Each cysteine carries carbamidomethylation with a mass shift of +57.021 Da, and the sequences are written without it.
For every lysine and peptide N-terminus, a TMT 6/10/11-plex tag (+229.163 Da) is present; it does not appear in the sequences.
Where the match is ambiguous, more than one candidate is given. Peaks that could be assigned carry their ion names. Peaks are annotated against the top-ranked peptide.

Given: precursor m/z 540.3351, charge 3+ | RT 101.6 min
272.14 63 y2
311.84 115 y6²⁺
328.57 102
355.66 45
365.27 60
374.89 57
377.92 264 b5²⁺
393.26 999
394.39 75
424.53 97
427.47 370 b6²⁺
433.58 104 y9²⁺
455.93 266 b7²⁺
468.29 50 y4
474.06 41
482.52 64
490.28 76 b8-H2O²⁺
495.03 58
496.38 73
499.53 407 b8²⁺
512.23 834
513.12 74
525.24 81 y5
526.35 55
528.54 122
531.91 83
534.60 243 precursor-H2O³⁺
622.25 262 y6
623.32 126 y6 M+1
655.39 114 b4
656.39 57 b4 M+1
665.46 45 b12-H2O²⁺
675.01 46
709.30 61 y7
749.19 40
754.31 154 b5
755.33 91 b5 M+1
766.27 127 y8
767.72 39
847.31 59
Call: AQLLVVGSPGPVPR
Probability correct: 0.99
Other contenders: none close
Formula: C71[13C]4H128N19[15N]O19; Explained intensity: 50%; Protein's organism: Homo sapiens; Neutral mass: 1617.983 Da; Order not shown by the fragments: A1-L4, P11-V12, P13-R14

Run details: Source organism: Homo sapiens. Conditions of this sample: run type: fraction series; material: hiPSC-derived pancreatic endocrine cells and adult pancreatic islets (mixed in TMT pool); extract: basic pH reversed-phase peptide fraction. Digestion of the proteins employed trypsin. The instrument was Orbitrap Fusion, and the fragmentation method was CID. MS2 resolution: low (0.5 m/z tolerance).